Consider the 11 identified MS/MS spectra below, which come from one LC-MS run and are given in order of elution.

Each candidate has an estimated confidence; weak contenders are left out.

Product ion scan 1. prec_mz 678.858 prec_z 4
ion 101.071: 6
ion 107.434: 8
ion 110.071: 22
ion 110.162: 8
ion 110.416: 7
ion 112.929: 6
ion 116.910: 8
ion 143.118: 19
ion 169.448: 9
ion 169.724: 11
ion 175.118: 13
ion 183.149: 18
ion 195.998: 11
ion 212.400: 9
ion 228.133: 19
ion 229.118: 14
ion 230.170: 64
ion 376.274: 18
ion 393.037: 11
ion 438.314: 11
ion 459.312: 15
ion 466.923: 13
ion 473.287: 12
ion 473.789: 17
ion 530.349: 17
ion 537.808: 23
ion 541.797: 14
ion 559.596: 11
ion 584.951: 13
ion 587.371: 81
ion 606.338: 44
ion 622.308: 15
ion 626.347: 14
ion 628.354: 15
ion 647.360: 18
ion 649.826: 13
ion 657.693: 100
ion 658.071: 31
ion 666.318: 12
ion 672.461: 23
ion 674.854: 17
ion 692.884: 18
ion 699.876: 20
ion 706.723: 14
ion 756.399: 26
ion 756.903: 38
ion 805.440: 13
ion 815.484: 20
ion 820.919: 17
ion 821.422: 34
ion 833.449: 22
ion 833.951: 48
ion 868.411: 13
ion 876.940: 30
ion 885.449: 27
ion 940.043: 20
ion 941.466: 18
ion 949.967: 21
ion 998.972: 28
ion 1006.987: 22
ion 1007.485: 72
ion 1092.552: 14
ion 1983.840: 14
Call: K[TMT6plex]TAGIDEQENWHEGK[TMT6plex]ENIR
Probability correct: 99%
Alternative assignments: n/a
Peaks accounted for: Q immonium at 101.071 | H immonium at 110.071 | y1 at 175.118 | whole tag at 230.170 | b2 at 459.312 | y6++ at 473.287 | b3 at 530.349 | y7++ at 537.808 | b4 at 587.371 | y8++ at 606.338 | b10-NH3++ at 649.826 | y10++ at 756.399 | y10++ isotope at 756.903 | b6 at 815.484 | y11++ at 820.919 | y14++ at 1006.987

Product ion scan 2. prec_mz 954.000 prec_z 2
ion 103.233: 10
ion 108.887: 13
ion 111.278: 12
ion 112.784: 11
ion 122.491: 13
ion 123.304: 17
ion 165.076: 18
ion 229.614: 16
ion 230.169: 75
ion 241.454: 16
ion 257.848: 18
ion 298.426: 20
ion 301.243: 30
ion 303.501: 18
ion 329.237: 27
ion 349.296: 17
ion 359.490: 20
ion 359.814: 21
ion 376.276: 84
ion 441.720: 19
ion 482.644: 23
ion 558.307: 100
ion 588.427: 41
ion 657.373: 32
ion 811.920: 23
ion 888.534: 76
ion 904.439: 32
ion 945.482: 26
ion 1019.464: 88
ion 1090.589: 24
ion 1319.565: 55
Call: [TMT6plex]-VNDVC[Carbamidomethyl]SN[Deamidated]GQDLVK[TMT6plex]
Probability correct: 99%
Alternative assignments: n/a
Peaks accounted for: whole tag at 230.169 | a1 at 301.243 | b1 at 329.237 | y1 at 376.276 | b3 at 558.307 | y3 at 588.427 | b4 at 657.373 | y6 at 888.534 | b6 at 904.439 | precursor-NH3++ at 945.482 | b7 at 1019.464 | y8 at 1090.589 | b10 at 1319.565

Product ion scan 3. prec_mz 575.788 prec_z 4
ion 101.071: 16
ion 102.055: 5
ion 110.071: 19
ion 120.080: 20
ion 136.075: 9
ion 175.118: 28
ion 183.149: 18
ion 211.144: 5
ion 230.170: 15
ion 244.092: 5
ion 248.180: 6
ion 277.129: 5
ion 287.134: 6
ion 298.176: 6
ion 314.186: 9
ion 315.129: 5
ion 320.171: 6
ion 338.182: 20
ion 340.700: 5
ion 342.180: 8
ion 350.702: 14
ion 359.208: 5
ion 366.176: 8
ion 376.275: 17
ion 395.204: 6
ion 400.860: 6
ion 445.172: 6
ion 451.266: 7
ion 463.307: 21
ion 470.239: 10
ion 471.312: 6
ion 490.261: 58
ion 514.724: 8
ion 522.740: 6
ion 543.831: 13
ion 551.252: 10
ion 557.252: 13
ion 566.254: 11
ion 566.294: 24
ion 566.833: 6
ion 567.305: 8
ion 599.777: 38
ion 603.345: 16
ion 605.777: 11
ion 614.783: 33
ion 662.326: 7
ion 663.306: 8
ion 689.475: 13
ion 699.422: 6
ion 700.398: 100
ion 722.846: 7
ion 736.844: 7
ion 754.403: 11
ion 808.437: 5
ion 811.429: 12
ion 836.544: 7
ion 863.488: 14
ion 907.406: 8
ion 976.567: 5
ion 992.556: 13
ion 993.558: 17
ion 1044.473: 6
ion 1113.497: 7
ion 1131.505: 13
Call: SLHLDPEDHSPPFQPISVER
Probability correct: 99%
Alternative assignments: n/a
Peaks accounted for: Q immonium at 101.071 | E immonium at 102.055 | H immonium at 110.071 | F immonium at 120.080 | y1 at 175.118 | internal PI-CO at 183.149 | internal PI at 211.144 | y2-NH3 at 287.134 | internal PIS at 298.176 | b3-H2O at 320.171 | b3 at 338.182 | internal PPF at 342.180 | y6++ at 350.702 | internal HLD at 366.176 | b4 at 451.266 | internal PPFQ at 470.239 | y4 at 490.261 | b9++ at 522.740 | b10-H2O++ at 557.252 | b10++ at 566.254 | b5 at 566.294 | y5 at 603.345 | b11-H2O++ at 605.777 | b11++ at 614.783 | b12++ at 663.306 | y6 at 700.398 | b13++ at 736.844 | y7-NH3 at 811.429 | b8 at 907.406 | b9 at 1044.473 | b10-H2O at 1113.497 | b10 at 1131.505

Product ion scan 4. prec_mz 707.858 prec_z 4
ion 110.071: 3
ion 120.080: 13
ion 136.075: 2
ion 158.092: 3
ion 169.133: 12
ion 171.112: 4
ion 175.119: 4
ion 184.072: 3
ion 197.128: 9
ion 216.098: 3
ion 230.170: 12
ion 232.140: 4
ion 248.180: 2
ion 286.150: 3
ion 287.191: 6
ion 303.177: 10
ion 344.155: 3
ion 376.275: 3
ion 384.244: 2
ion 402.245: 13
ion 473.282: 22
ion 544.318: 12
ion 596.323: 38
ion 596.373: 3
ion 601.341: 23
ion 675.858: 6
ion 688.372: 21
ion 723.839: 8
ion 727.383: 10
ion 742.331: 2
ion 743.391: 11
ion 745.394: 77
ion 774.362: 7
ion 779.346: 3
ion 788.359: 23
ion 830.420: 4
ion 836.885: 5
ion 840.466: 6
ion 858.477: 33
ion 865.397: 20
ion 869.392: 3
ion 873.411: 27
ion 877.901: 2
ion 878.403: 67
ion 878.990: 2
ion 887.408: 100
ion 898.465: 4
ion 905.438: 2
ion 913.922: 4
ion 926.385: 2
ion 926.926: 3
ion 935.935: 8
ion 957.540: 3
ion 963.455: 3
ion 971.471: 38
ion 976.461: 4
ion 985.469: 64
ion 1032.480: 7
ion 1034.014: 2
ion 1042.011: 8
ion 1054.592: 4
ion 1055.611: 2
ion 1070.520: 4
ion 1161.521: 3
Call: [TMT6plex]-GPPDFSSDEEREPTPVLGSGAAVAGR picked at isotope +1
Probability correct: 99%
Alternative assignments: n/a
Peaks accounted for: F immonium at 120.080 | y1-NH3 at 158.092 | internal PV-CO at 169.133 | internal LG at 171.112 | y1 at 175.119 | internal PV at 197.128 | internal SGA at 216.098 | whole tag at 230.170 | y2 at 232.140 | y3-NH3 at 286.150 | b1 at 287.191 | y3 at 303.177 | b2 at 384.244 | y4 at 402.245 | y5 at 473.282 | y6 at 544.318 | b4 at 596.323 | y7 at 601.341 | y8 at 688.372 | b11++ at 723.839 | y9-H2O at 727.383 | b5 at 743.391 | y9 at 745.394 | b12-H2O++ at 779.346 | b12++ at 788.359 | b6 at 830.420 | b13++ at 836.885 | y10-H2O at 840.466 | y10 at 858.477 | b14-H2O++ at 878.403 | b14++ at 887.408 | y18++ at 898.465 | b15-H2O++ at 926.926 | b15++ at 935.935 | y11 at 957.540 | b16-H2O++ at 976.461 | b16++ at 985.469 | b8 at 1032.480 | y21-H2O++ at 1034.014 | b17++ at 1042.011 | y12 at 1054.592 | b18++ at 1070.520 | b9 at 1161.521

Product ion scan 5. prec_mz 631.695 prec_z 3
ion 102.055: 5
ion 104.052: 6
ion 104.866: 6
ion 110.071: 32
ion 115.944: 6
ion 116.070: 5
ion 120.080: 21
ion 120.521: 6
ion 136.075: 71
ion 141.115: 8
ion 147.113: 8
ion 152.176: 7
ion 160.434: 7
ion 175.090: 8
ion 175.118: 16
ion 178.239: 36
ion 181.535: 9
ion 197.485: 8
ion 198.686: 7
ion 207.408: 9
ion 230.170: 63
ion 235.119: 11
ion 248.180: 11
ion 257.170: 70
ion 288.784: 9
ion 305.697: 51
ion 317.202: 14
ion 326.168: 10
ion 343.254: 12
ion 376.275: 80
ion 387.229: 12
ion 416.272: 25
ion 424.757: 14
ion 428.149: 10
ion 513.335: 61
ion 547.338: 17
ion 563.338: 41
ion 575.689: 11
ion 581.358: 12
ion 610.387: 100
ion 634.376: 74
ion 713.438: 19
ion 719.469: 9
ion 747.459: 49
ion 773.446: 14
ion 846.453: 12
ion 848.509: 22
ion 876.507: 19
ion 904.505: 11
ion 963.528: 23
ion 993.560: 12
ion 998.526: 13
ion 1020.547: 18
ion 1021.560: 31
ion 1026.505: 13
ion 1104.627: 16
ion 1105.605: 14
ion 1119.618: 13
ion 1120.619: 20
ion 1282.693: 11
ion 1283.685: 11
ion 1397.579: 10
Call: [TMT6plex]-SVFALTN[Deamidated]GVYPHK[TMT6plex] picked at isotope +1
Probability correct: 90%
Alternative assignments: n/a
Peaks accounted for: H immonium at 110.071 | F immonium at 120.080 | Y immonium at 136.075 | whole tag at 230.170 | internal PH at 235.119 | y2++ at 257.170 | y3++ at 305.697 | b1 at 317.202 | y1 at 376.275 | y4++ at 387.229 | b2 at 416.272 | y2 at 513.335 | b3 at 563.338 | y3 at 610.387 | b4 at 634.376 | a5 at 719.469 | b5 at 747.459 | y4 at 773.446 | b6 at 848.509 | b7 at 963.528 | b8 at 1020.547 | b9 at 1119.618 | b9 isotope at 1120.619 | b10 at 1282.693

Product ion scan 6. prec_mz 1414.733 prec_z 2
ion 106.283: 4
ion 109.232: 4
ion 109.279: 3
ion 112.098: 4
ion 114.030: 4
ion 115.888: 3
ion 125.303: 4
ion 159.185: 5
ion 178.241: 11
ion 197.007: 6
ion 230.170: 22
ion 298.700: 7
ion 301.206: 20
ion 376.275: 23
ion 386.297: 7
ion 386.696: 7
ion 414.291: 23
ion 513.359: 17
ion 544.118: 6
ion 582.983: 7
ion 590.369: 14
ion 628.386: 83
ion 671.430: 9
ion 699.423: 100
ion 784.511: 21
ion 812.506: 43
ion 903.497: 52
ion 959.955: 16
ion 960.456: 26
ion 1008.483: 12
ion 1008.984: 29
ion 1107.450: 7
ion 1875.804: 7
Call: [TMT6plex]-AIVDALPPPC[Carbamidomethyl]ESAC[Carbamidomethyl]TIPTDVDK[TMT6plex] picked at isotope +1
Probability correct: 90%
Alternative assignments: n/a
Peaks accounted for: whole tag at 230.170 | b1 at 301.206 | y1 at 376.275 | a2 at 386.297 | b2 at 414.291 | b3 at 513.359 | y3 at 590.369 | b4 at 628.386 | a5 at 671.430 | b5 at 699.423 | a6 at 784.511 | b6 at 812.506 | y6 at 903.497 | y15++ at 959.955 | y15++ isotope at 960.456 | y16++ at 1008.483 | y16++ isotope at 1008.984

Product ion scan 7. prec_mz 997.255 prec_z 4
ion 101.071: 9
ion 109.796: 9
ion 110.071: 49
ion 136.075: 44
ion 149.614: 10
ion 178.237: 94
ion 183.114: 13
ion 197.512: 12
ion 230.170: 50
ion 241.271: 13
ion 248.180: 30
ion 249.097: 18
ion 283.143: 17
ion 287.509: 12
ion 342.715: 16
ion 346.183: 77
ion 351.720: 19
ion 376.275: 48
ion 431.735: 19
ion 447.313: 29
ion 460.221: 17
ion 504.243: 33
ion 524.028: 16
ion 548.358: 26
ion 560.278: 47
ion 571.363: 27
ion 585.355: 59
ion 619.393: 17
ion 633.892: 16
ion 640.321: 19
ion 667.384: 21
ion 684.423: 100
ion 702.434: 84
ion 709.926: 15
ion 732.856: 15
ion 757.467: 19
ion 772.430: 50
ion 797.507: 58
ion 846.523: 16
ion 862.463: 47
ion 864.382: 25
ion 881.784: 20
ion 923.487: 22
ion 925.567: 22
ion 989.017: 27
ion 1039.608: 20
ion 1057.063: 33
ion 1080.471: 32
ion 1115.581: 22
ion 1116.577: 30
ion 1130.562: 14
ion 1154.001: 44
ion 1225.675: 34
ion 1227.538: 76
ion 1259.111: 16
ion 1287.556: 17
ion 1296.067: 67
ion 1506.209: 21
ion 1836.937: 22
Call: [TMT6plex]-ILDSVEDNYIVLNK[TMT6plex]DDNEEC[Carbamidomethyl]GDIC[Carbamidomethyl]PGTAK[TMT6plex] picked at isotope +2
Probability correct: 85%
Alternative assignments: another sequence or form (prob. 15%)
Peaks accounted for: Y immonium at 136.075 | whole tag at 230.170 | y5-H2O++ at 342.715 | y5++ at 351.720 | y1 at 376.275 | y6++ at 431.735 | y2 at 447.313 | y3 at 548.358 | b3 at 571.363 | y5-H2O at 684.423 | y5 at 702.434 | b5 at 757.467 | y6 at 862.463 | b8 at 1115.581 | b8 isotope at 1116.577 | y9-NH3 at 1130.562

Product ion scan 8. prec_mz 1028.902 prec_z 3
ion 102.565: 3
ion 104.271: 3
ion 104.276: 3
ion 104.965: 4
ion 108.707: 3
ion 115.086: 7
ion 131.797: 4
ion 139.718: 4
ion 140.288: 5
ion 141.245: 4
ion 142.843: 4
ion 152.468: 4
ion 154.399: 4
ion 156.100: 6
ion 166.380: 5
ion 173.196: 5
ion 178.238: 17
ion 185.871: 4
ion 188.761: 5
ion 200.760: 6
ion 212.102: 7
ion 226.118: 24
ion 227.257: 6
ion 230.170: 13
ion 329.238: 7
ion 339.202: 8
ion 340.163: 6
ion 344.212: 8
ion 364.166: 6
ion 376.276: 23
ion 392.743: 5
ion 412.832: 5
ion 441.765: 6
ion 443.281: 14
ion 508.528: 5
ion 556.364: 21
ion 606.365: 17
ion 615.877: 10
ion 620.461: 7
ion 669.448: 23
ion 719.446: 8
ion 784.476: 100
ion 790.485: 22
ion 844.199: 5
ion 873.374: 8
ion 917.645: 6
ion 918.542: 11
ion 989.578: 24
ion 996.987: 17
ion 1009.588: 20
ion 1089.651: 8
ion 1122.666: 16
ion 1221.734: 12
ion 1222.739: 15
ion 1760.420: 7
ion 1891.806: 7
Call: [TMT6plex]-NVLLDPQLVPGGGASEM[Oxidation]AVAQALTEK[TMT6plex] picked at isotope +2
Probability correct: 85%
Alternative assignments: [TMT6plex]-NVLLDPQLVP[Oxidation]GGGASEMAVAQALTEK[TMT6plex] picked at isotope +2 (prob. 10%)
The peaks do not settle the modification site.
Peaks accounted for (best match): internal PGG at 212.102 | internal PQ at 226.118 | whole tag at 230.170 | internal PQL at 339.202 | internal PGGGA at 340.163 | b1 at 344.212 | y1 at 376.276 | b2 at 443.281 | b3 at 556.364 | y3 at 606.365 | b4 at 669.448 | y4 at 719.446 | b5 at 784.476 | y5 at 790.485 | y6 at 918.542 | y7 at 989.578 | b7 at 1009.588 | b8 at 1122.666 | b9 at 1221.734 | b9 isotope at 1222.739

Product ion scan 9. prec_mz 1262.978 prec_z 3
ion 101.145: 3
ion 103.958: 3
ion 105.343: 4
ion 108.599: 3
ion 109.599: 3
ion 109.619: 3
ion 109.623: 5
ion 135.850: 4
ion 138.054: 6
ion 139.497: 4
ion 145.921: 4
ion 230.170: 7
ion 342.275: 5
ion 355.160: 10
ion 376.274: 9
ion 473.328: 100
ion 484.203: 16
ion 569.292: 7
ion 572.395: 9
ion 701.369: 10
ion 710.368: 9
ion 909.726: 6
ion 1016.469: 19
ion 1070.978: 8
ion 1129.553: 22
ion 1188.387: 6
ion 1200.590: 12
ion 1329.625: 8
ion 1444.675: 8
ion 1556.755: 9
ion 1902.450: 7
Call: [TMT6plex]-GEAVDEGEIAENLPEQEILIQSVC[Carbamidomethyl]ETMVPK[TMT6plex] picked at isotope +1
Probability correct: 85%
Alternative assignments: another sequence or form (prob. 15%)
Peaks accounted for: whole tag at 230.170 | internal PEQ at 355.160 | y1 at 376.274 | y2 at 473.328 | internal PEQE at 484.203 | y3 at 572.395 | b5 at 701.369 | internal PEQEIL at 710.368 | b8 at 1016.469 | b9 at 1129.553 | b10 at 1200.590 | b11 at 1329.625 | b13 at 1556.755

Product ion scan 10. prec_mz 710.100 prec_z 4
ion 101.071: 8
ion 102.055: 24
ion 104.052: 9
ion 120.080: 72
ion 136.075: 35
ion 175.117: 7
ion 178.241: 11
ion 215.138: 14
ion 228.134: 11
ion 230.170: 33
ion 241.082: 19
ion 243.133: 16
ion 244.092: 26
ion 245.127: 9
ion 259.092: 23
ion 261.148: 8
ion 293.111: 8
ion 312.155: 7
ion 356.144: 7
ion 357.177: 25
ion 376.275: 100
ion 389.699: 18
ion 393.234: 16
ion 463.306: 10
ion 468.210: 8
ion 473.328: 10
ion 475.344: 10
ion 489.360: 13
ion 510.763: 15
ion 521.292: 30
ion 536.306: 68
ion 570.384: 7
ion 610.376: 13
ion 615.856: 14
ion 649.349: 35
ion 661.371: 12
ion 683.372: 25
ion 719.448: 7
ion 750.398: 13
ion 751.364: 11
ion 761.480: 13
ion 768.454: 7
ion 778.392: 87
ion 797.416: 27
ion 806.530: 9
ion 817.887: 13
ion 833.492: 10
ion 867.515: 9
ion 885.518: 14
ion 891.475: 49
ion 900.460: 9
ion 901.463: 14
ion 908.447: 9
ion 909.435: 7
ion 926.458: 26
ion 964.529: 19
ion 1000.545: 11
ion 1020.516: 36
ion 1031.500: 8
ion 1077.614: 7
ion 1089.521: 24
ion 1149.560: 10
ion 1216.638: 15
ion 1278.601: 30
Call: [TMT6plex]-YQQELEEEINELYENFC[Carbamidomethyl]K[TMT6plex] picked at isotope +1
Probability correct: 99%
Alternative assignments: n/a
Peaks accounted for: Q immonium at 101.071 | E immonium at 102.055 | F immonium at 120.080 | Y immonium at 136.075 | internal EL-CO at 215.138 | internal IN at 228.134 | whole tag at 230.170 | internal EE-H2O at 241.082 | internal EL at 243.133 | internal NE at 244.092 | internal EE at 259.092 | internal YE at 293.111 | internal EIN at 357.177 | y1 at 376.275 | b1 at 393.234 | b2 at 521.292 | y2 at 536.306 | b3 at 649.349 | y3 at 683.372 | a4 at 750.398 | b4 at 778.392 | y4 at 797.416 | b5 at 891.475 | y5-H2O at 908.447 | y5-NH3 at 909.435 | y5 at 926.458 | b6 at 1020.516 | y6 at 1089.521 | b7 at 1149.560 | b8 at 1278.601

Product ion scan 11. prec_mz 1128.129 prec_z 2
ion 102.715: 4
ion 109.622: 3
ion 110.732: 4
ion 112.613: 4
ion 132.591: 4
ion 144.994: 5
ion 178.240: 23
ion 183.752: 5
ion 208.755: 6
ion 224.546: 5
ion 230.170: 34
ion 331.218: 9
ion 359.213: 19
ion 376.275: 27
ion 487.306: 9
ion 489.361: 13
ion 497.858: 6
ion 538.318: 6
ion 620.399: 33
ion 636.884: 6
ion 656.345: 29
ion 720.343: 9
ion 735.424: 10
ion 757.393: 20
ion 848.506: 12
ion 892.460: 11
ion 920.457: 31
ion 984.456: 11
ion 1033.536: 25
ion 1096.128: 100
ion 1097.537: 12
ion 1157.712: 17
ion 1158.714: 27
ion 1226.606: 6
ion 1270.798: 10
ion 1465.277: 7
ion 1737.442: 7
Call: [TMT6plex]-EM[Oxidation]VDTYLPVILDMIK[TMT6plex] picked at isotope +1
Probability correct: 99%
Alternative assignments: n/a
Peaks accounted for: whole tag at 230.170 | a1 at 331.218 | b1 at 359.213 | y1 at 376.275 | y2 at 489.361 | internal PVILD at 538.318 | y3 at 620.399 | b4-CH4SO at 656.345 | b4 at 720.343 | y4 at 735.424 | b5-CH4SO at 757.393 | y5 at 848.506 | b6-CH4SO at 920.457 | b6 at 984.456 | b7-CH4SO at 1033.536 | b7 at 1097.537 | y8 at 1157.712 | y8 isotope at 1158.714 | y9 at 1270.798

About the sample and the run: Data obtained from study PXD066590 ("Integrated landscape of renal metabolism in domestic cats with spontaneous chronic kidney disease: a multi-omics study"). Source species: Felis catus. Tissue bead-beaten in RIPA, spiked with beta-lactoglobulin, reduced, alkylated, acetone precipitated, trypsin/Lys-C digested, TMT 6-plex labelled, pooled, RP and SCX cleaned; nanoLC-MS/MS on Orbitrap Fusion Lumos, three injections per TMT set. Conditions of this sample: material: kidney cortex. Protein cleavage by trypsin. The instrument in this experiment was Orbitrap Fusion Lumos.